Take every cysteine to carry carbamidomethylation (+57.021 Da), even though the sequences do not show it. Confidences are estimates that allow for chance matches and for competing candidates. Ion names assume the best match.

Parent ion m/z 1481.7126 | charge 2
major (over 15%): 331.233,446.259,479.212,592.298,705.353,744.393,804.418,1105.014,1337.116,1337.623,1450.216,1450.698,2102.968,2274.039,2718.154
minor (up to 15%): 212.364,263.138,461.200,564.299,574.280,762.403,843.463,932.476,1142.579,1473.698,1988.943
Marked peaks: 263.138 is b2, 331.233 is y3, 446.259 is y4, 461.200 is b4-H2O, 479.212 is b4, 564.299 is a5, 574.280 is b5-H2O, 592.298 is b5, 705.353 is y6, 744.393 is b7-H2O, 762.403 is b7, 804.418 is y7, 843.463 is b8-H2O, 932.476 is y8
Potential peptides:
#1 VYDTIVAVDDQLM(ox)EDVAHQVCVDALK (probable)
Mods: oxidation on M13
Chemical formula: C127H204N32O45S2
Mass error: +0.2 ppm
Share of listed intensity explained: 42%
Cleavages seen: 9 of 25
Precursor neutral mass: 2961.411 Da

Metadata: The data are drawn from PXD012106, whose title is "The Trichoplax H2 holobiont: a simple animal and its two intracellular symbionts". Material from Trichoplax sp. H2 was analysed. Experimental condition: material: whole animals. The enzyme used for digestion was trypsin. For these measurements the instrument was Q Exactive and fragmentation was done by HCD.